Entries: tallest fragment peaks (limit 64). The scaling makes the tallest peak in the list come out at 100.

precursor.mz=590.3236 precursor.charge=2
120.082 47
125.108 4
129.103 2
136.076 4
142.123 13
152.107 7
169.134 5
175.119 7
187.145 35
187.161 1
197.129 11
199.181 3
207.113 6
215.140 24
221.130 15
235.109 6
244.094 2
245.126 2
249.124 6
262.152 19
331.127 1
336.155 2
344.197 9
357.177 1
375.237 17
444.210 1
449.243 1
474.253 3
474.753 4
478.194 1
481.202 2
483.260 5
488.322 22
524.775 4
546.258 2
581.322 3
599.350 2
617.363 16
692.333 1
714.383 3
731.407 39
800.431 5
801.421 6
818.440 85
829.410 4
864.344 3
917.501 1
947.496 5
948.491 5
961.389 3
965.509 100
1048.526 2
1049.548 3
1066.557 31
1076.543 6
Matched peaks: 175.119 is y1 +R, 262.152 is y2 +S, 375.237 is y3 +I, 488.322 is y4 +L, 617.363 is y5 +E, 731.407 is y6 +N, 818.440 is y7 +S, 965.509 is y8 +F, 483.260 is y8^2, 1066.557 is y9 +T, 215.140 is b2 +LT, 449.243 is b4 +FS, 692.333 is b6 +NE, 245.126 is y2-NH3, 599.350 is y5-H2O, 714.383 is y6-NH3, 800.431 is y7-H2O, 947.496 is y8-H2O, 948.491 is y8-NH3, 474.253 is y8-H2O^2, 524.775 is y9-H2O^2, 197.129 is b2-H2O, 344.197 is b3-H2O, 546.258 is b5-NH3, 187.145 is a2, 581.322 is p-H2O^2, 207.113 is internal FS-CO, 221.130 is internal TF-CO, 235.109 is internal FS, 244.094 is internal NE, 249.124 is internal TF, 331.127 is internal SNE, 336.155 is internal TFS, 357.177 is internal NEL, 444.210 is internal SNEL, 478.194 is internal FSNE, 120.082 is imm F
Best hit: LTFSNELISR
Match probability: 99%
Mods: none
Molecular formula: C52H86N14O17
Calculated monoisotopic mass: 1178.6295 Da
Share of listed intensity explained: 88%

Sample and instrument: This one is from Homo sapiens. Fragmented by HCD.